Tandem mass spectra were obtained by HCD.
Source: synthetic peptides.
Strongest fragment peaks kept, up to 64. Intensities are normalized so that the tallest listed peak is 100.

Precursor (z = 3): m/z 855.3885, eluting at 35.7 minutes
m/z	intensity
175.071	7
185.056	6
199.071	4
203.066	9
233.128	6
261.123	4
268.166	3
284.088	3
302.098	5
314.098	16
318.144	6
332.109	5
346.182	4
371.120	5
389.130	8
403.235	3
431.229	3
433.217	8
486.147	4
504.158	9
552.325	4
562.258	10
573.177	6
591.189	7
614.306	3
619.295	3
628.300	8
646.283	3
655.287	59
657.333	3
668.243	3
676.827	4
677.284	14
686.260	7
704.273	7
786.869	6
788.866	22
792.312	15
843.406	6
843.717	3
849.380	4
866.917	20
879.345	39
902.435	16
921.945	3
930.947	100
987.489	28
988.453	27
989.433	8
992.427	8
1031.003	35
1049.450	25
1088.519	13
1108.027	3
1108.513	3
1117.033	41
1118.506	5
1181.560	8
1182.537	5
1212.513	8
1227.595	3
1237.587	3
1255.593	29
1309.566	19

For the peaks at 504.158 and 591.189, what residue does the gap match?
Spacing 87.031 -> serine (S), residue mass 87.032.

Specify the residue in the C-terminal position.
Arginine, symbol R.

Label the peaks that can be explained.
y4 (346.182) | y5 +S (433.217) | y6 +E (562.258) | y7 +D (677.284) | y8 +D (792.312) | y9 +S (879.345) | y10 +L (992.427) | y11 +G (1049.450) | y12 +Y (1212.513) | y13 +P (1309.566) | y13^2 (655.287) | y16^2 +PGL (788.866) | y17^2 +R (866.917) | y18^2 +A (902.435) | y19^2 +G (930.947) | y20^2 +L (987.489) | y21^2 +S (1031.003) | y22^2 +D (1088.519) | y23^2 +G (1117.033) | y24^2 +E (1181.560) | b2 +DS (203.066) | b3 +E (332.109) | b4 +G (389.130) | b5 +D (504.158) | b6 +S (591.189) | b7 +L (704.273) | b13 (1255.593) | b13^2 (628.300) | b14^2 +P (676.827) | b16^2 +YG (786.869) | b17^2 +L (843.406) | y13-H2O^2 (646.283) | y19-H2O^2 (921.945) | y23-H2O^2 (1108.027) | y23-NH3^2 (1108.513) | b2-H2O (185.056) | b3-H2O (314.098) | b4-H2O (371.120) | b5-H2O (486.147) | b6-H2O (573.177) | b7-H2O (686.260) | b13-H2O (1237.587) | b13-H2O^2 (619.295) | a2 (175.071) | a13 (1227.595) | precursor-H2O^3 (849.380) | int(PY-CO) (233.128) | int(PY) (261.123) | int(PGL) (268.166) | int(EGD-H2O) (284.088) | int(EGD) (302.098) | int(PYG) (318.144) | int(GLPY) (431.229)

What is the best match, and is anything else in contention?
DSEGDSLGARPGLPYGLSDDESGGGR
Estimated probability: 99%
Lower-ranked matches: none close